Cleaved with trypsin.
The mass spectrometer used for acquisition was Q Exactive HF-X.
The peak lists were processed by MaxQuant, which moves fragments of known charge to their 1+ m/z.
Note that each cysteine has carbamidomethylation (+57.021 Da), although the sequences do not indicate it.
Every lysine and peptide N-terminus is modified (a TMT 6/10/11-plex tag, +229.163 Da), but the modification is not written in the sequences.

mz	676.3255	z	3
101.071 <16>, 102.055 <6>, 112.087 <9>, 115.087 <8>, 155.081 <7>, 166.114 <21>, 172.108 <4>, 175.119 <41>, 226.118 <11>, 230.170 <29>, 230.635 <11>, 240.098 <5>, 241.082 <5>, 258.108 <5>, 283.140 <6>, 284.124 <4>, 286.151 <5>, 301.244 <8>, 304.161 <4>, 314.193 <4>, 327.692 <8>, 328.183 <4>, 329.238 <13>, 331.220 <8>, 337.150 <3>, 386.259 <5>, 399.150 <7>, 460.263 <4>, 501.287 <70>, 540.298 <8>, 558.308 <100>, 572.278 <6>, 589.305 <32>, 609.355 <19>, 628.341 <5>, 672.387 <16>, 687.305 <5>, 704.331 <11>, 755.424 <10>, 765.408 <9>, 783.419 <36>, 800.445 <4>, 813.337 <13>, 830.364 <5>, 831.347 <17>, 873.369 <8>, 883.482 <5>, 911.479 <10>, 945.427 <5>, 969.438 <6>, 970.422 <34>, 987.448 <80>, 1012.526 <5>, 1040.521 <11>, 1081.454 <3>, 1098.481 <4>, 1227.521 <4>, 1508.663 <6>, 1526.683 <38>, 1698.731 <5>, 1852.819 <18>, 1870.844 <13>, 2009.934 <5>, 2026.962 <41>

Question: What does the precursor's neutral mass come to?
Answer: (m/z − 1.00728) × 3 = 2025.955 Da.

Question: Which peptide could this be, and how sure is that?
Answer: VGDGPQQEPGEDEERR, probability 99%

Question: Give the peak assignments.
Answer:
mz,ion
175.119,y(1)
331.220,y(2)
166.114,y(2)^2+
460.263,y(3)
230.635,y(3)^2+
589.305,y(4)
704.331,y(5)
987.448,y(8)
1526.683,y(13)
1698.731,y(15)
329.238,b(1)
386.259,b(2)
501.287,b(3)
558.308,b(4)
783.419,b(6)
911.479,b(7)
1040.521,b(8)
314.193,y(2)-NH3
572.278,y(4)-NH3
286.151,y(4)-H2O^2+
687.305,y(5)-NH3
873.369,y(7)-NH3
969.438,y(8)-H2O
970.422,y(8)-NH3
1098.481,y(9)-H2O
1227.521,y(10)-NH3
1508.663,y(13)-H2O
540.298,b(4)-H2O
765.408,b(6)-H2O
301.244,a(1)
755.424,a(6)
883.482,a(7)
1012.526,a(8)
2026.962,parent
155.081,int GP
226.118,int PQ
240.098,int QE-H2O
258.108,int QE
283.140,int GPQ
284.124,int EPG
399.150,int PGED
101.071,Q immonium
102.055,E immonium
112.087,R-NH3 immonium
230.170,whole tag